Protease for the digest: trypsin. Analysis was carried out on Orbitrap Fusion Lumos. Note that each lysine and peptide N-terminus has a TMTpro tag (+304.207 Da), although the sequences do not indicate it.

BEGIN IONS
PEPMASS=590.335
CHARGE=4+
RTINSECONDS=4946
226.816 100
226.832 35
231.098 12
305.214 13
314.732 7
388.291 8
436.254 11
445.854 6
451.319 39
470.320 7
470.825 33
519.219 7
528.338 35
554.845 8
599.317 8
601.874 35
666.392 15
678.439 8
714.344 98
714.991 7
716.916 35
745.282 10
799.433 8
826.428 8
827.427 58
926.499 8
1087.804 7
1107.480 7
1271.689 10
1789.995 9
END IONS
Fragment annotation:
y1+ 451.319
y3++ 470.825
y4++ 528.338
y5++ 601.874
y6++ 666.392
y7++ 716.916
b1+ 436.254
b2+ 599.317
b3+ 714.344
b4+ 827.427
b5+ 926.499
a4+ 799.433
internal-TE 231.098
cleaved tag 305.214
Peptide call: MYDIVTEFN[Deamidated]GKK (confident)
Mods: deamidation on N9
Elemental formula: C89[13C]21H175N17[15N]6O30S
Monoisotopic mass: 2357.3123 Da
Explained intensity: 62%
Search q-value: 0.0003
Species: Bdellovibrio bacteriovorus
Measured neutral mass: 2357.311 Da